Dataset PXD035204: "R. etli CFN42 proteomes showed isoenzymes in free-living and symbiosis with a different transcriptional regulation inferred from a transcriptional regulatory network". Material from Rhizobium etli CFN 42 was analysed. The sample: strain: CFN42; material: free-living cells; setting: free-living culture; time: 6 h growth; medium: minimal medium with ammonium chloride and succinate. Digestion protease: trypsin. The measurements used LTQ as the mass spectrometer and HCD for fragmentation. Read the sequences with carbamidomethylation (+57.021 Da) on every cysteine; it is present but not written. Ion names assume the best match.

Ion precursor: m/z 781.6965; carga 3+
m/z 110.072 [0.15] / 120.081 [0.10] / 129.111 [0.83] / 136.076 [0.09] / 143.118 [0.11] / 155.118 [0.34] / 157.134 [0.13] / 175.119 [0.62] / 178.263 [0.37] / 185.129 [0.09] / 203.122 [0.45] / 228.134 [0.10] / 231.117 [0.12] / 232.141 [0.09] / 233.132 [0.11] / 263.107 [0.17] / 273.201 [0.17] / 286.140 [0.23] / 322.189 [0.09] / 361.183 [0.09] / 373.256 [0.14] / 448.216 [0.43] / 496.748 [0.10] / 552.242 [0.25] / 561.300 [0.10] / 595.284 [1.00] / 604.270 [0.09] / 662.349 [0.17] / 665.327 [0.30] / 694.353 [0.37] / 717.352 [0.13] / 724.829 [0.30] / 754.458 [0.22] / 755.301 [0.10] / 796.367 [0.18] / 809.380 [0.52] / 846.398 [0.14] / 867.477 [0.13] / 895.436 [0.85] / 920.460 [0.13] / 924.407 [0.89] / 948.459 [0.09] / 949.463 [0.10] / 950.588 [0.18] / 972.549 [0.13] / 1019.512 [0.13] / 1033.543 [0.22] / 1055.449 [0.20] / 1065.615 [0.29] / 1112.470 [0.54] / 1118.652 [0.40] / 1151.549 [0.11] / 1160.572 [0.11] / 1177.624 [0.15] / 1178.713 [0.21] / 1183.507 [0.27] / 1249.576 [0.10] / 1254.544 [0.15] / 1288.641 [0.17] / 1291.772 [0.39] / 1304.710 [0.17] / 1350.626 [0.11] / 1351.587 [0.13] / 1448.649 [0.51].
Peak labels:
- 595.284: y5
- 924.407: y8
- 895.436: b8
- 175.119: y1
- 1112.470: y10
- 809.380: y7
- 1448.649: y14
- 203.122: a2
- 448.216: y4
- 694.353: y6
- 724.829: y14(2+)
- 1183.507: y11
- 1055.449: y9
- 1288.641: b13
- 1254.544: y12
- 110.072: imm. H
- 157.134: LA-CO internal
- 1351.587: y13
- 231.117: b2
- 1160.572: b11
- 120.081: imm. F
- 496.748: b9(2+)
- 185.129: LA internal
- 361.183: y3
- 322.189: LAH internal
Peptide: VMDDLAHLPPAAGMDDVFSADR (near certain, 99%)
Mods: none
Calculated mass: 2342.0671 Da
Error: +0.2 ppm
Explained intensity: 53%
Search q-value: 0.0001